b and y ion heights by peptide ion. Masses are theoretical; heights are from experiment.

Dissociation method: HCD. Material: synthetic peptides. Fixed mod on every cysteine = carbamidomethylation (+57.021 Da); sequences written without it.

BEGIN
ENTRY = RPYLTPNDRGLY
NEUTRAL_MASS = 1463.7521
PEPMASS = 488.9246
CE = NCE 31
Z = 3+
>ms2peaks
(182.081, 36) y1
(254.161, 12) b2
(265.658, 1) b4 2+
(316.182, 14) b5 2+
(417.224, 49) b3
(417.709, 95) y7 2+
(468.233, 4) y8 2+
(508.288, 11) y4
(530.309, 100) b4
(557.294, 4) b9 2+
(585.804, 10) b10 2+
(623.315, 19) y5
(631.356, 59) b5
(642.346, 27) b11 2+
(737.358, 43) y6
(834.410, 97) y7
(935.458, 3) y8
END

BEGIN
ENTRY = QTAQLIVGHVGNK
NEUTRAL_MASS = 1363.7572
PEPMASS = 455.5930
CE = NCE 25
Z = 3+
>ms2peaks
(131.081, 6) y2 2+
(147.113, 9) y1
(230.114, 10) b2
(261.156, 2) y2
(277.656, 14) y5 2+
(301.151, 22) b3
(306.167, 30) y6 2+
(318.177, 17) y3
(355.701, 75) y7 2+
(412.243, 57) y8 2+
(417.246, 19) y4
(429.209, 6) b4
(468.785, 72) y9 2+
(532.814, 16) y10 2+
(542.293, 12) b5
(554.305, 13) y5
(568.333, 30) y11 2+
(609.833, 6) b12 2+
(611.326, 78) y6
(618.857, 10) y12 2+
(655.377, 15) b6
(710.394, 100) y7
(823.478, 21) y8
(936.562, 12) y9
END

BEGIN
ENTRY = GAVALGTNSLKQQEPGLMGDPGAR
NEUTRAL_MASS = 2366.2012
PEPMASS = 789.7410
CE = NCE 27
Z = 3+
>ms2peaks
(129.066, 1) b2
(175.119, 5) y1
(228.134, 31) b3
(299.171, 35) b4
(303.178, 1) y3
(400.230, 96) y4
(412.255, 18) b5
(469.277, 5) b6
(485.742, 67) y10 2+
(515.257, 2) y5
(550.264, 2) y11 2+
(570.325, 1) b7
(570.822, 4) b12 2+
(572.279, 22) y6
(614.293, 1) y12 2+
(634.852, 6) b13 2+
(684.367, 4) b8
(699.373, 15) b14 2+
(703.319, 24) y7
(742.370, 7) y14 2+
(771.400, 6) b9
(776.410, 2) b16 2+
(798.912, 2) y15 2+
(816.403, 5) y8
(832.952, 2) b17 2+
(873.425, 11) y9
(884.484, 2) b10
(899.449, 9) y17 2+
(949.973, 11) y18 2+
(970.477, 100) y10
(978.484, 47) y19 2+
(1012.579, 4) b11
(1035.026, 18) y20 2+
(1070.544, 18) y21 2+
(1099.520, 14) y11
(1120.079, 2) y22 2+
(1140.637, 4) b12
(1227.579, 2) y12
(1268.696, 6) b13
(1355.637, 2) y13
(1397.738, 20) b14
END

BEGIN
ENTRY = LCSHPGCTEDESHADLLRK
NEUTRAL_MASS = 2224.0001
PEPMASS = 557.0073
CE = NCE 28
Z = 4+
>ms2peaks
(274.122, 9) b2
(326.647, 1) b6 2+
(406.663, 1) b7 2+
(426.756, 4) y7 2+
(470.272, 7) y8 2+
(498.213, 12) b4
(504.194, 3) b13 3+
(529.382, 4) y4
(534.793, 5) y9 2+
(576.605, 45) y15 3+
(579.221, 1) b10 2+
(592.307, 7) y10 2+
(622.292, 5) y16 3+
(644.409, 7) y5
(651.302, 43) y17 3+
(656.828, 6) y11 2+
(704.646, 100) y18 3+
(707.352, 9) y12 2+
(715.446, 8) y6
(787.367, 5) y13 2+
(815.878, 5) y14 2+
(864.404, 38) y15 2+
END

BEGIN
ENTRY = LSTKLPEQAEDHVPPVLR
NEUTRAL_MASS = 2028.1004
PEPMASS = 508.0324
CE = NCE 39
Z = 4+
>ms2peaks
(175.119, 12) y1
(201.123, 5) b2
(242.666, 4) y4 2+
(288.203, 3) y2
(291.192, 13) y5 2+
(387.271, 2) y3
(430.266, 12) b4
(484.324, 22) y4
(543.350, 4) b5
(566.809, 1) y10 2+
(581.377, 100) y5
(630.838, 1) y11 2+
(680.445, 10) y6
(695.360, 2) y12 2+
(743.886, 13) y13 2+
(800.428, 2) y14 2+
(817.504, 9) y7
(932.531, 4) y8
(1061.574, 3) y9
(1132.611, 4) y10
(1212.611, 2) b11
END

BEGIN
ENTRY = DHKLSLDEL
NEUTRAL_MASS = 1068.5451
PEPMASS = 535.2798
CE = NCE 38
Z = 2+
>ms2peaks
(132.102, 52) y1
(253.093, 100) b2
(261.145, 2) y2
(291.156, 2) b5 2+
(347.698, 6) b6 2+
(376.171, 2) y3
(381.188, 27) b3
(405.211, 16) b7 2+
(469.733, 2) b8 2+
(494.272, 38) b4
(581.304, 22) b5
(694.388, 15) b6
(809.415, 14) b7
(817.467, 6) y7
(938.458, 5) b8
END

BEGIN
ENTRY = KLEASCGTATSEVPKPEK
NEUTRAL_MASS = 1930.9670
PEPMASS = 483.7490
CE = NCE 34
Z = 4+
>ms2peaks
(147.113, 28) y1
(187.108, 2) y3 2+
(242.186, 6) b2
(251.155, 3) y4 2+
(276.155, 3) y2
(299.682, 14) y5 2+
(349.216, 5) y6 2+
(371.229, 9) b3
(373.208, 84) y3
(413.737, 2) y7 2+
(424.203, 4) b8 2+
(442.266, 19) b4
(457.253, 17) y8 2+
(501.303, 13) y4
(507.777, 24) y9 2+
(529.298, 18) b5
(543.295, 17) y10 2+
(593.819, 3) y11 2+
(598.356, 100) y5
(622.330, 7) y12 2+
(689.329, 6) b6
(697.424, 19) y6
(746.350, 10) b7
(826.467, 11) y7
(847.398, 3) b8
(913.499, 23) y8
(1014.547, 8) y9
(1085.584, 2) y10
END